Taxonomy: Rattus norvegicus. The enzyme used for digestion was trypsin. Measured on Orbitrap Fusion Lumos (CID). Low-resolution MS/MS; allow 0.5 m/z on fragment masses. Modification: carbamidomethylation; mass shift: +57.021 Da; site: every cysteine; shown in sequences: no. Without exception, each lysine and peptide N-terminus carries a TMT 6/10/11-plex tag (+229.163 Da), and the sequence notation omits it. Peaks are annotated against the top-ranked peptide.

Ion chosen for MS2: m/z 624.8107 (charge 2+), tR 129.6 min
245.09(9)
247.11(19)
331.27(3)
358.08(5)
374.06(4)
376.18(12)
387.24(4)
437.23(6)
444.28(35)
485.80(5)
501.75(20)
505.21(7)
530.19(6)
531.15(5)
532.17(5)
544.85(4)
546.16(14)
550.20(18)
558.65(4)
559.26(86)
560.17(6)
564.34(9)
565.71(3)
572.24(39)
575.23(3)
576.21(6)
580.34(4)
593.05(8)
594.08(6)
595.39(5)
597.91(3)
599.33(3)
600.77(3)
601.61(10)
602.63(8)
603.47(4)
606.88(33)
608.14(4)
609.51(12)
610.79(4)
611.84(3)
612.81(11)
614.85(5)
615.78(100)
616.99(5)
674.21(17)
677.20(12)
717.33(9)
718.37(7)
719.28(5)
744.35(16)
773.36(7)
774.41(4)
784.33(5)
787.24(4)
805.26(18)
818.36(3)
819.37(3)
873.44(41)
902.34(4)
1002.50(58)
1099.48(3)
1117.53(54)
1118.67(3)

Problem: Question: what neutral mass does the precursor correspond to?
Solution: M = (m/z − 1.00728) × 2 = 1247.607 Da.

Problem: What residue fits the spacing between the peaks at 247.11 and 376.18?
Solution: The residue mass of glutamate (E) is 129.04, which matches the gap of 129.07.

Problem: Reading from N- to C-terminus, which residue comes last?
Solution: Leucine or isoleucine, L/I.

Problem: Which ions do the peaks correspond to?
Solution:
  615.78 parent-H2O²⁺
  1002.50 b7
  1117.53 b8
  873.44 b6
  572.24 b3
  444.28 b2
  247.11 y2
  805.26 y7
  744.35 b5
  376.18 y3
  677.20 y6
  505.21 y4
  358.08 y3-H2O
  787.24 y7-H2O
  1118.67 b8 iso1
  331.27 b1
  1099.48 b8-H2O

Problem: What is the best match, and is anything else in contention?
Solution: {"TIQGDEEDL": "very strong"}